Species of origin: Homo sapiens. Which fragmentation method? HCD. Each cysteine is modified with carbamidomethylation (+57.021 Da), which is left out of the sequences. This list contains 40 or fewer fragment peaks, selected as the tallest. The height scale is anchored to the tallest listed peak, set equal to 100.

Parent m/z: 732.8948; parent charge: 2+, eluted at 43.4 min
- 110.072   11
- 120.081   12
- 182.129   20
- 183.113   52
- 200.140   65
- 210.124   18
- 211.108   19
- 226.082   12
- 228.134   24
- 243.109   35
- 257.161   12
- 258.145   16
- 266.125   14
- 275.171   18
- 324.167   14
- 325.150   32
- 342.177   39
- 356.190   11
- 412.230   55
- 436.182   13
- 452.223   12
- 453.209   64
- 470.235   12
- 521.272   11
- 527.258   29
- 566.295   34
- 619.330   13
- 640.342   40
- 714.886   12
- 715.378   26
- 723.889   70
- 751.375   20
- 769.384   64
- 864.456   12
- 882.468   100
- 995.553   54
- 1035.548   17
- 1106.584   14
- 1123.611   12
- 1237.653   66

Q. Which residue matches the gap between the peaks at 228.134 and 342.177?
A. The distance between the peaks is 114.043, which fits the residue mass of asparagine (N), 114.043.

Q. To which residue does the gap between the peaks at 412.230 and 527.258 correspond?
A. The peaks are 115.028 apart, matching aspartate (D) with residue mass 115.027.

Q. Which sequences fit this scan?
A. QVNQLLELDHQK - 0.99

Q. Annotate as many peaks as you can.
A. y7 (882.468); prec-H2O++ (723.889); y10 (1237.653); a2 (200.140); b4-NH3 (453.209); y6 (769.384); y3 (412.230); y8 (995.553); y5 (640.342); b3 (342.177); int(NQ) (243.109); b5-NH3 (566.295); b3-NH3 (325.150); y4 (527.258); b2 (228.134); y6-H2O (751.375); b2-NH3 (211.108); y2 (275.171); b2-H2O (210.124); b9-H2O (1035.548); y2-NH3 (258.145); int(HQ) (266.125); y9-NH3 (1106.584); b3-H2O (324.167); y10++ (619.330); y2-H2O (257.161); b4-H2O (452.223); y7-H2O (864.456); y9 (1123.611); b4 (470.235); H immonium (110.072); int(NQL) (356.190)